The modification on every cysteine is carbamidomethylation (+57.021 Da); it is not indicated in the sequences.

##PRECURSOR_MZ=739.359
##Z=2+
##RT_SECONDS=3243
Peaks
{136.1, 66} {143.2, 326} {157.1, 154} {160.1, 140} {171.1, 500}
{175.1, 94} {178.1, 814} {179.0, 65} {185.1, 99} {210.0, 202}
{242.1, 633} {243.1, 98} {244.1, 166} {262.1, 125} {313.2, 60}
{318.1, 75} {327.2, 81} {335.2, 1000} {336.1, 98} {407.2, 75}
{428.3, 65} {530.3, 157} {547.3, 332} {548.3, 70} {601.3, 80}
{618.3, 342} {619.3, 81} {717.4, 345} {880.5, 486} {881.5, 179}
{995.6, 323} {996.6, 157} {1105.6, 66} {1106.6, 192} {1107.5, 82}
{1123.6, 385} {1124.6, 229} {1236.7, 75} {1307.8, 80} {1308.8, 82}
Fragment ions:
175.1  y(1) +R
335.2  y(2) +C
547.3  y(4) +PD
618.3  y(5) +A
717.4  y(6) +V
880.5  y(7) +Y
995.6  y(8) +D
1123.6  y(9) +Q
1236.7  y(10) +L
1307.8  y(11) +A
171.1  b(2) +AV
242.1  b(3) +A
157.1  y(1)-H2O
318.1  y(2)-NH3
530.3  y(4)-NH3
601.3  y(5)-NH3
1105.6  y(9)-H2O
1106.6  y(9)-NH3
143.2  a(2)
327.2  a(4)
136.1  immonium Y
548.3  y(4) M+1
619.3  y(5) M+1
881.5  y(7) M+1
996.6  y(8) M+1
1107.5  y(9)-NH3 M+1
1124.6  y(9) M+1
1308.8  y(11) M+1
ID: AVALQDYVAPDCR
Certainty: very strong, 99%
Next best: none
Calculated monoisotopic mass: 1476.7031 Da
Explained intensity: 77%
Bonds covered: 10 of 12
Residues the ladder does not order: A1-V2, P10-D11

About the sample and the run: The protease used was trypsin. Fragmentation technique: HCD. Fragment tolerance: 0.5 m/z.